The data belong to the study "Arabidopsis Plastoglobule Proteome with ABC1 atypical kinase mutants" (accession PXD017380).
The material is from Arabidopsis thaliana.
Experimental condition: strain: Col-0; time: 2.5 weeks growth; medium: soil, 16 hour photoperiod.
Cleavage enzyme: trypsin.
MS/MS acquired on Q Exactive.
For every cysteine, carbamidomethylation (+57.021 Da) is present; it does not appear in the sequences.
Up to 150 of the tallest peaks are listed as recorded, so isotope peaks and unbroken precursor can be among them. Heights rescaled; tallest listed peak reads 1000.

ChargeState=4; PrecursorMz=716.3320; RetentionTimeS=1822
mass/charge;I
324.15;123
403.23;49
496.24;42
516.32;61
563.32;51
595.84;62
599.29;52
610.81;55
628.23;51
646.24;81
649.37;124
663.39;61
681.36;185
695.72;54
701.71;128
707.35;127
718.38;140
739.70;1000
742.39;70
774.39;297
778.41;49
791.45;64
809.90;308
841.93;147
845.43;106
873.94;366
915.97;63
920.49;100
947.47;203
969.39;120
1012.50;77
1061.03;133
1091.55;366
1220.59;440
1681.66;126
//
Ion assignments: 681.36 [y12++] | 774.39 [y14++ +AD] | 809.90 [y15++ +A] | 845.43 [y16++ +A] | 873.94 [y17++ +G] | 947.47 [y18++ +F] | 707.35 [y20+++ +PE] | 739.70 [y21+++ +P] | 646.24 [b7] | 969.39 [b10 +PPE] | 742.39 [y14-CH4SO++] | 841.93 [y17-CH4SO++] | 628.23 [b7-H2O]
Plausible peptides:
- TDDAGGEPPEFGAAADGDADRNM(ox)ILGKR | high
Modified residues: oxidation on M23; Precursor error: +3.6 ppm; Matched intensity: 56%; Bonds covered: 8 of 27; Precursor neutral mass: 2861.299 Da; Order not fixed by the main ion series: T1-E7, P9-E10, A15-D16, G17-R28